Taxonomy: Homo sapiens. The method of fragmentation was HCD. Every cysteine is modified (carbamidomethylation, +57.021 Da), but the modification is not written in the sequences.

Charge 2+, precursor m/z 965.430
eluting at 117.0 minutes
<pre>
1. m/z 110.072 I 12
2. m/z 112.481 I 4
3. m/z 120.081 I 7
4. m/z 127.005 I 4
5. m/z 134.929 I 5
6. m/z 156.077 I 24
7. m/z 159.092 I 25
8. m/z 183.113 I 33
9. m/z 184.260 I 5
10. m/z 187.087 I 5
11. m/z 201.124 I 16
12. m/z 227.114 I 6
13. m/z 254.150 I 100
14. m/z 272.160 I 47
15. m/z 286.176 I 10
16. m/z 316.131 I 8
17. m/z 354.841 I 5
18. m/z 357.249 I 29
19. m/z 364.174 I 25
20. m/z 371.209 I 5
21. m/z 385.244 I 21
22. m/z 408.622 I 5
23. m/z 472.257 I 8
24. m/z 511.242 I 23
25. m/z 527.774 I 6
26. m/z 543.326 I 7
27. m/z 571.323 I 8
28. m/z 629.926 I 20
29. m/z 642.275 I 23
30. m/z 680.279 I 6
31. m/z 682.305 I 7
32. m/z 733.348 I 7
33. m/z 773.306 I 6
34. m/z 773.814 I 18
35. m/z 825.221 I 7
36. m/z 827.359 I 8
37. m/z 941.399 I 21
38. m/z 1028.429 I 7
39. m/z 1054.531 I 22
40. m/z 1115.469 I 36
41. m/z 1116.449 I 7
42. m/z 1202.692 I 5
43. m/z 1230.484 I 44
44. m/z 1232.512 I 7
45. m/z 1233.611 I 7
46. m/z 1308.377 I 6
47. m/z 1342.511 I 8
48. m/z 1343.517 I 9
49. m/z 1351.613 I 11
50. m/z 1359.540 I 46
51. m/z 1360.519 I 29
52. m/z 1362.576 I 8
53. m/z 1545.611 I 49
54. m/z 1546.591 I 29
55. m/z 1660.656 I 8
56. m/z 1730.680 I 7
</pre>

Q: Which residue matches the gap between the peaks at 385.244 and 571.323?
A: The separation is 186.079, consistent with tryptophan (W) at residue mass 186.079.

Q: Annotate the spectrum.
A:
ion	m/z
y1 +H	156.08
y2 +A	227.11
y3 +H	364.17
y4 +F	511.24
y5 +M	642.28
y7 +GQ	827.36
y8 +N	941.40
y9 +S	1028.43
y10 +S	1115.47
y11 +D	1230.48
y12 +E	1359.54
y12++	680.28
y13 +W	1545.61
y13++	773.31
b2 +VT	201.12
b3 +A	272.16
b4 +L	385.24
b5 +W	571.32
y12-NH3	1342.51
b2-H2O	183.11
b3-H2O	254.15
a4	357.25
a5	543.33
internal TAL	286.18
internal WE	316.13
internal ALW	371.21
internal TALW	472.26
imm(H)	110.07
imm(F)	120.08
imm(W)	159.09
y12-NH3 iso1	1343.52

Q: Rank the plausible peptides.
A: VTALWEDSSNGQMFHAH
Match confidence: secure, 99%

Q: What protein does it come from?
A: DNA (cytosine-5)-methyltransferase 1 (DNMT1, P26358), residues 779 to 795.